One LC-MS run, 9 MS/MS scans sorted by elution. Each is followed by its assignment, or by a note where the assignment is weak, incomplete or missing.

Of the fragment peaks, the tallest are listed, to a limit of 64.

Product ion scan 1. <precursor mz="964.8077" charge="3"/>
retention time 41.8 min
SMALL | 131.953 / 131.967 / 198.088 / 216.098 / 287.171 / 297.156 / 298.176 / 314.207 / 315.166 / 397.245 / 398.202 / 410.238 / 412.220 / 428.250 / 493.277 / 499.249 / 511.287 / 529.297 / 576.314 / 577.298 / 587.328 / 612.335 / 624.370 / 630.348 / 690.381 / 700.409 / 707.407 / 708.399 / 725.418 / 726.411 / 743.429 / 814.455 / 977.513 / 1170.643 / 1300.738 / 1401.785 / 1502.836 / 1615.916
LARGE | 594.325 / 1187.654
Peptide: not identified
Precursor neutral mass: 2891.401 Da

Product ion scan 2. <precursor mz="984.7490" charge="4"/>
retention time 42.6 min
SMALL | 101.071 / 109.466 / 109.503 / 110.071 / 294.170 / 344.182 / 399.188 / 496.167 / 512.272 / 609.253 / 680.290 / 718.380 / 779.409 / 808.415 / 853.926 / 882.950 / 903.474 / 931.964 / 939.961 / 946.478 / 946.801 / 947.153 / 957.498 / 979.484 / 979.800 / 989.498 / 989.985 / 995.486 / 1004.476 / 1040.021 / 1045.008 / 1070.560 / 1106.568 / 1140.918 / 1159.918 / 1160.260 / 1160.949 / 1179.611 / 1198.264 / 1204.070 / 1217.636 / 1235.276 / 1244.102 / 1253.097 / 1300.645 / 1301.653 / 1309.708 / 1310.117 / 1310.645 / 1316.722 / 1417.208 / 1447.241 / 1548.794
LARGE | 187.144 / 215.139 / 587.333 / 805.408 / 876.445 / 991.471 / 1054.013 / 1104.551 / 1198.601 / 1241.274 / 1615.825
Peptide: TIEN[+0.9840]GPDLAMVNSDKGITNLHVPSDVIIDASMPAMIR (0.50); else TIENGPDLAMVNSDKGITN[+0.9840]LHVPSDVIIDASMPAMIR (0.10); else TIENGPDLAMVN[+0.9840]SDKGITNLHVPSDVIIDASMPAMIR (0.10); else TIENGPDLAMVNSDKGITNLHVPSDVIIDASMPAMIR at M+1 (0.05)
Precursor neutral mass: 3934.967 Da
What each peak is under the best match:
  187.144 a2
  587.333 y5
  215.139 b2
  991.471 y9
  1615.825 y15
  1198.601 y34^3+i
  805.408 y7
  1241.274 y35^3
  876.445 y8
  1104.551 y10
  1160.260 y33^3+i
  344.182 b3
  718.380 y6
  1198.264 y34^3
  1217.636 y11
  110.071 immonium H
  1310.645 b25^2
  512.272 internal PSDVI
  808.415 y15^2
  1140.918 y32^3
  294.170 y5^2
  399.188 internal VPSD
  1244.102 b24-H2O^2
  1159.918 y33^3
  1316.722 y12
  1447.241 y27^2

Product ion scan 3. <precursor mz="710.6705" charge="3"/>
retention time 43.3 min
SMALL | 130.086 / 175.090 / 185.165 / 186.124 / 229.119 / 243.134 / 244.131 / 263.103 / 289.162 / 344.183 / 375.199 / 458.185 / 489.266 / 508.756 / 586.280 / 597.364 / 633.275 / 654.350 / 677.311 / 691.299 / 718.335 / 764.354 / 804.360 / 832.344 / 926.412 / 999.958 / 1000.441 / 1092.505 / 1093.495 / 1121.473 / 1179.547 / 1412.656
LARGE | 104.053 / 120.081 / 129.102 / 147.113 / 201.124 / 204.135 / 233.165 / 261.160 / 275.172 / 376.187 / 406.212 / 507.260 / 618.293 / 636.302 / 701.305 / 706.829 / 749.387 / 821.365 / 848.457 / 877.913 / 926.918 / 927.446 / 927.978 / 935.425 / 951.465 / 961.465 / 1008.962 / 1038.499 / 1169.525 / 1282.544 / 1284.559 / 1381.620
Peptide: IFDLNDKDMSCVIETMAGK (0.90)
Protein's organism: Cellulophaga lytica; Precursor neutral mass: 2128.990 Da
What each peak is:
  749.387 y7
  233.165 a2
  636.302 y6
  935.425 y17^2
  120.081 immonium F
  507.260 y5
  129.102 y1-H2O
  1008.962 y18^2
  275.172 y3
  376.187 b3
  204.135 y2
  261.160 b2
  1038.499 y10
  848.457 y8
  1284.559 y12
  951.465 y9
  406.212 y4
  877.913 y16^2
  961.465 b8
  104.053 immonium M
  1169.525 y11
  1282.544 b11
  821.365 y15^2
  618.293 y6-H2O
  701.305 b6-NH3
  1381.620 b12
  706.829 y13^2
  926.918 y17-NH3^2
  147.113 y1
  201.124 internal DL-CO
  1092.505 b9
  243.134 internal IE
  458.185 internal DLND
  263.103 internal FD
  1000.441 y18-NH3^2
  764.354 y14^2
  926.412 y17-H2O^2
  375.199 y7^2
  718.335 b6
  344.183 internal IET
  229.119 internal DL
  1412.656 y13
  586.280 b5-NH3
  186.124 y2-H2O
  244.131 internal DK
  489.266 b4
  130.086 y1-NH3
  999.958 y18-H2O^2
  1179.547 b10

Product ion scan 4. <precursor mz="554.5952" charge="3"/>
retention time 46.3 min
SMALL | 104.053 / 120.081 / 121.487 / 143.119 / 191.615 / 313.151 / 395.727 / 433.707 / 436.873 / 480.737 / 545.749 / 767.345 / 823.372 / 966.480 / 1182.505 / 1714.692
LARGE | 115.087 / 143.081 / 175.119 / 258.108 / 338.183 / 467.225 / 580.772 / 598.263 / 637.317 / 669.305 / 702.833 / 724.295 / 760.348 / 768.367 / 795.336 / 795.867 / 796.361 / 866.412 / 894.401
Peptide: AADMIAEAVVAMEYR and a sodium ion in place of a proton (+21.982 Da), position not fixed by the fragments (0.90)
Protein's organism: Cellulophaga lytica; Precursor neutral mass: 1660.764 Da
What each peak is:
  760.348 y13^2
  669.305 y5
  702.833 y12^2
  637.317 y11^2
  580.772 y10^2
  115.087 a2
  894.401 b9
  338.183 y2
  598.263 y4
  768.367 y6
  795.336 b8
  795.867 y14^2
  258.108 b3
  143.081 b2
  467.225 y3
  175.119 y1
  724.295 b7
  104.053 immonium M

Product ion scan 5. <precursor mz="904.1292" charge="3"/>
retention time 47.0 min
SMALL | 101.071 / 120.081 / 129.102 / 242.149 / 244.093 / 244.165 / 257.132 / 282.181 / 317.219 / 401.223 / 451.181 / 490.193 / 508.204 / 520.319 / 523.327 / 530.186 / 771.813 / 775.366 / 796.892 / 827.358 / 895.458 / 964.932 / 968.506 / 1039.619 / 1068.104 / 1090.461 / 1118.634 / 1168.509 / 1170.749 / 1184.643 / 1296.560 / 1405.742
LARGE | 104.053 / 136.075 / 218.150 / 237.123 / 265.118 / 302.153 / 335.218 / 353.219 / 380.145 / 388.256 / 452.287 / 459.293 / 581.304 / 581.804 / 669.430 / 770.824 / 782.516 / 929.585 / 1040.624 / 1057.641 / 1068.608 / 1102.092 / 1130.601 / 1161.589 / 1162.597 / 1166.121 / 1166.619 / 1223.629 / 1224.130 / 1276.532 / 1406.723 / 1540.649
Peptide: TYDAGPGIEIEQEDIQFLPIAAVAK with a sodium ion in place of a proton (+21.982 Da) (unlocalised) (0.90)
Protein's organism: Cellulophaga lytica; Precursor neutral mass: 2709.366 Da
What each peak is:
  669.430 y7
  237.123 a2
  929.585 y9
  782.516 y8
  380.145 b3
  1224.130 y23^2+i
  1057.641 y10
  1102.092 y20^2
  1130.601 y21^2
  265.118 b2
  1223.629 y23^2
  1540.649 b14
  1166.619 y22^2+i
  1040.624 y10-NH3
  353.219 internal PIAA
  459.293 y5
  452.287 internal PIAAV
  335.218 y7^2
  218.150 y2
  1166.121 y22^2
  388.256 y4
  136.075 immonium Y
  101.071 immonium Q
  244.093 internal DAG
  968.506 y17^2
  282.181 internal PIA
  317.219 y3
  1168.509 b11
  129.102 y1-H2O
  490.193 b5-H2O
  242.149 internal IQ
  508.204 b5
  120.081 immonium F
  523.327 internal PIAAVA
  451.181 b4
  775.366 b8
  1296.560 b12

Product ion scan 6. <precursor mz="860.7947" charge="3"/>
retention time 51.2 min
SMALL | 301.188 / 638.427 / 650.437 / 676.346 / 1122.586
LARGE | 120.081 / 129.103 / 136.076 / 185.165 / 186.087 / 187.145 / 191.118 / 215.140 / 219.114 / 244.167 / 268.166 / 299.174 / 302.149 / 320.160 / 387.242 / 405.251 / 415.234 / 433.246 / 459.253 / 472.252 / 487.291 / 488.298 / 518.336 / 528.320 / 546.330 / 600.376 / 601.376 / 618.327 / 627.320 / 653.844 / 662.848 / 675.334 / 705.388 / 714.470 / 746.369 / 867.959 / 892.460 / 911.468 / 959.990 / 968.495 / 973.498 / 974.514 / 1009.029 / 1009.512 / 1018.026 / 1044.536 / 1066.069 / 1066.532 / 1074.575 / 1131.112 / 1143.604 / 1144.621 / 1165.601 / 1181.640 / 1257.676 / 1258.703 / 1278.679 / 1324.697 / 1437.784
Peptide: no confident match
Precursor neutral mass: 2579.362 Da

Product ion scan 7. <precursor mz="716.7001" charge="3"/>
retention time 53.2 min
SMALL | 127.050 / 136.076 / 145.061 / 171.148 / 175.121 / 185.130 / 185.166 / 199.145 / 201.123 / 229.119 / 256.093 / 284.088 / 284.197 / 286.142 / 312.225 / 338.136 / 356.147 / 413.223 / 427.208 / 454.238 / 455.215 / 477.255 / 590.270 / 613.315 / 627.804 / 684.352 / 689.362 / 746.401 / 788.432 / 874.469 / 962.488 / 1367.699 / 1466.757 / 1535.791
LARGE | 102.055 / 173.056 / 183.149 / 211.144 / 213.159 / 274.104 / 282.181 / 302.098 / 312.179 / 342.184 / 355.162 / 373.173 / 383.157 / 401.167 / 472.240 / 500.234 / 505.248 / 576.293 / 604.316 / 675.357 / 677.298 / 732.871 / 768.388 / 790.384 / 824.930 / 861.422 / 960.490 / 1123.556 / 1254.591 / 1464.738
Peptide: N[+0.9840]GEVVIAPIMYVALSYDHR (0.98)
Formula: C97H150N24O29S; Explained intensity: 91%; Bonds covered: 17 of 18; Protein's organism: Cellulophaga lytica; Precursor neutral mass: 2147.078 Da
What each peak is:
  302.098 b3
  861.422 y7
  732.871 y12^2
  401.167 b4
  312.179 y2
  1123.556 y9
  677.298 y5
  960.490 y8
  1254.591 y10
  790.384 y6
  768.388 y13^2
  373.173 a4
  1464.738 y12
  500.234 b5
  173.056 b2
  211.144 internal PI
  472.240 y8-NH3^2
  342.184 internal PIM
  183.149 internal PI-CO
  102.055 immonium E
  213.159 internal VI
  675.357 internal PIMYVA
  505.248 internal PIMY
  282.181 internal IAP
  383.157 b4-H2O
  824.930 y14^2
  604.316 internal PIMYV
  274.104 a3
  136.076 immonium Y
  145.061 a2
  590.270 y4
  627.804 y10^2
  284.088 b3-H2O
  185.166 internal VI-CO
  684.352 b7
  1367.699 y11
  229.119 internal EV
  427.208 y3
  874.469 y15^2
  199.145 internal VV
  413.223 internal APIM
  284.197 internal VIA
  175.121 y1
  286.142 internal GEV
  185.130 internal IA
  613.315 b6
  1535.791 y13
  201.123 internal LS
  171.148 internal VV-CO

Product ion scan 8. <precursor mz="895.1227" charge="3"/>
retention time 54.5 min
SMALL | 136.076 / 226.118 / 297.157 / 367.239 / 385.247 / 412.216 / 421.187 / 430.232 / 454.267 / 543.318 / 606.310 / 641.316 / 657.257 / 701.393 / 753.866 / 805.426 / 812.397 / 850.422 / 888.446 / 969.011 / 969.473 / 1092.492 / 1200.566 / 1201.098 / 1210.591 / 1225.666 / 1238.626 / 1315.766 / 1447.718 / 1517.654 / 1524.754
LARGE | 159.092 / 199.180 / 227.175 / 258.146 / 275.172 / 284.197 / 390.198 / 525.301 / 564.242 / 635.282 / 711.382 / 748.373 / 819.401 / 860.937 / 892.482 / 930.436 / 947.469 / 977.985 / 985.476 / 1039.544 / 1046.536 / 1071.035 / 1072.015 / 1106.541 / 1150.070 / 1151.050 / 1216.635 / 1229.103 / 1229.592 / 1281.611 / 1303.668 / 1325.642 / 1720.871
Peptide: unknown
Precursor neutral mass: 2682.346 Da

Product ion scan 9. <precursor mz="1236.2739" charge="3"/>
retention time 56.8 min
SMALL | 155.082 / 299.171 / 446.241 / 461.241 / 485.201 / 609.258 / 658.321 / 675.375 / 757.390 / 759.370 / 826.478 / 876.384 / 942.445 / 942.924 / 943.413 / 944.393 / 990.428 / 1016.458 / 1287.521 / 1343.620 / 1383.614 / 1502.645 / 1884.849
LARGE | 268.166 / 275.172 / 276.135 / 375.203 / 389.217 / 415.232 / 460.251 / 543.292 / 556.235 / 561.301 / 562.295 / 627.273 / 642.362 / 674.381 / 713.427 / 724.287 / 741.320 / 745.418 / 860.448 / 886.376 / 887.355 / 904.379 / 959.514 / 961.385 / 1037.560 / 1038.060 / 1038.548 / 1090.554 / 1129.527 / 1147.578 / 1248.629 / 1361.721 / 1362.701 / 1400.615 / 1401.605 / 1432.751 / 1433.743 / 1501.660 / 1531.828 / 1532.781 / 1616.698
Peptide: TGDPNAANYGPNDITDP[+15.9949]GLFQVALTGMVDALTANGAK at M+1 (0.90)
Formula: C159H249N43O57S; Explained intensity: 74%; Bonds covered: 24 of 36; Protein's organism: Cellulophaga lytica; Precursor neutral mass: 3705.800 Da (M+1 peak)
What each peak is:
  1147.578 y12
  1248.629 y13
  904.379 b9
  1433.743 y15+i
  860.448 y9
  1432.751 y15
  627.273 b7
  543.292 y6-H2O
  561.301 y6
  959.514 y10
  1361.721 y14
  1616.698 b16
  1090.554 y11
  741.320 b8
  887.355 b9-NH3
  556.235 b6
  389.217 y4
  724.287 b8-NH3
  276.135 internal FQ
  745.418 y8
  460.251 y5
  886.376 b9-H2O
  961.385 b10
  1501.660 b15
  1400.615 b14
  674.381 y7
  375.203 internal FQV
  1531.828 y16
  275.172 y3
  446.241 internal GLFQ
  299.171 internal QVA
  876.384 a9
  485.201 b5
  609.258 b7-H2O
  1287.521 b13
  944.393 b10-NH3
  155.082 internal GP

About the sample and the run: The study covers Cellulophaga lytica and Pseudosulfitobacter pseudonitzschiae. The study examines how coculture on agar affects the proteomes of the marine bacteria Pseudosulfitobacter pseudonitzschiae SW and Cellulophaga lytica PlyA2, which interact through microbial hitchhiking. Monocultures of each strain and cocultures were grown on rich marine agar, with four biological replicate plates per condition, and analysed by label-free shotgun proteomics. Proteolysis: trypsin. Instrument: Orbitrap Exploris 480; fragmentation: HCD.